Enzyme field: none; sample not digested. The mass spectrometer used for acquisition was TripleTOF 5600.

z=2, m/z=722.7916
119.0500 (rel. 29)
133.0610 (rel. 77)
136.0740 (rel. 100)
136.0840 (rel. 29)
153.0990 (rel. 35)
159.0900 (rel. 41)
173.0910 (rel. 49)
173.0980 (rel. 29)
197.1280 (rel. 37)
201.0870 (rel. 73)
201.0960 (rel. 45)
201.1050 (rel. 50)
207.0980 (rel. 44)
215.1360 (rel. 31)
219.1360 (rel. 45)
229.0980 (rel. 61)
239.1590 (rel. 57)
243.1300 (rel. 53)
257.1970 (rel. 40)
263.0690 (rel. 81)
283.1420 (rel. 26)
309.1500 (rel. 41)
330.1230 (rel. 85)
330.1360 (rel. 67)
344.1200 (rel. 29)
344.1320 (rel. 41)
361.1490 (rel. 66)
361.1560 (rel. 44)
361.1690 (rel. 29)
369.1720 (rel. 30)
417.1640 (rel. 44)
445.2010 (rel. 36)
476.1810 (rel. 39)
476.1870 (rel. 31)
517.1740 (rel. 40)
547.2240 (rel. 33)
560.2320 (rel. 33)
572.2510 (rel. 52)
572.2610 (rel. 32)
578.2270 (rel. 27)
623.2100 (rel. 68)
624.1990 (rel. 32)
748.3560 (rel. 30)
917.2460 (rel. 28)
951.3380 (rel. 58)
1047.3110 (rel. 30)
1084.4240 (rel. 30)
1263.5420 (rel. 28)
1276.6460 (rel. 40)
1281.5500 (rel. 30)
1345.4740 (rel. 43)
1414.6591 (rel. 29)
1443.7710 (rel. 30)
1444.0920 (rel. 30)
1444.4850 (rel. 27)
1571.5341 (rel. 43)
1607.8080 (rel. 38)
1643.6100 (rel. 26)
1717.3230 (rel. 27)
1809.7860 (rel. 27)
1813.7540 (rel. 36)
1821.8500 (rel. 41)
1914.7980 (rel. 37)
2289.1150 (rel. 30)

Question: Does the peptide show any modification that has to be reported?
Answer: Yep: oxidation on M8.

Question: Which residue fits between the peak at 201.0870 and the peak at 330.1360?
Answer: The residue matching the gap of 129.0490 is glutamate (E), residue mass 129.0426.

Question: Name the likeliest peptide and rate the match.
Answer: AEELESYM[+15.9949]DPMN [99%]

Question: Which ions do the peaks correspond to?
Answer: [(133.06, "y1"), (361.16, "y3"), (476.18, "y4"), (623.21, "y5"), (201.09, "b2"), (330.14, "b3"), (572.26, "b5"), (1084.42, "b9"), (344.13, "y3-NH3"), (173.09, "a2"), (136.07, "imm. Y")]